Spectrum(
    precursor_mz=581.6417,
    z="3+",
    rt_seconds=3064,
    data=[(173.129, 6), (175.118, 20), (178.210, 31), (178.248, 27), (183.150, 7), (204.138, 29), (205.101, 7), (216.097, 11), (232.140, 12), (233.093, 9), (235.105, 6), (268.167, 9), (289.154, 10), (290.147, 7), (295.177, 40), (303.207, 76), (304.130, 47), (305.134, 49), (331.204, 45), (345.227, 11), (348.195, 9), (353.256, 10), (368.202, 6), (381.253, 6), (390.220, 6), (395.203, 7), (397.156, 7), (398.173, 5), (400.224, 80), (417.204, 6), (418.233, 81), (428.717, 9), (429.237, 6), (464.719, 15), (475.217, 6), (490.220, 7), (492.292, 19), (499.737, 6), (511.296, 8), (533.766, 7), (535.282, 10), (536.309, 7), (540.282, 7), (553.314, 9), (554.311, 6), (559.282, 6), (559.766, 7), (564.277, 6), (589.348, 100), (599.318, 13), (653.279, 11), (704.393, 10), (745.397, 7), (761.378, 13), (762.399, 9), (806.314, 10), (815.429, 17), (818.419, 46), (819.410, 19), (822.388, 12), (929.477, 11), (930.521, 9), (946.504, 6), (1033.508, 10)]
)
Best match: IGPLSLESQGGDPFLGR
Chance of being right: 99%
Close rivals: n/a
Formula: C77H123N21O25 | Precursor mass error: +1.9 ppm | Explained intensity: 27% | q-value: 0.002 | Precursor neutral mass: 1741.903 Da | Order not fixed by the main ion series: G2-P3, S5-E7, S8-Q9, G10-D12
Marked peaks: 175.118 (y1), 232.140 (y2), 268.167 (b3), 295.177 (y5++), 345.227 (y3), 353.256 (a4), 381.253 (b4), 492.292 (y4), 589.348 (y5), 815.429 (y16++), 818.419 (y8), 1033.508 (y10)

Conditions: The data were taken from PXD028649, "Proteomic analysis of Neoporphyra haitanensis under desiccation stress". Source species: Pyropia haitanensis. Conditions of this sample: material: thalli; treatment: desiccation to 5% relative water content. The sample was digested using trypsin. For these measurements the instrument was Orbitrap Fusion Lumos and fragmentation was done by HCD.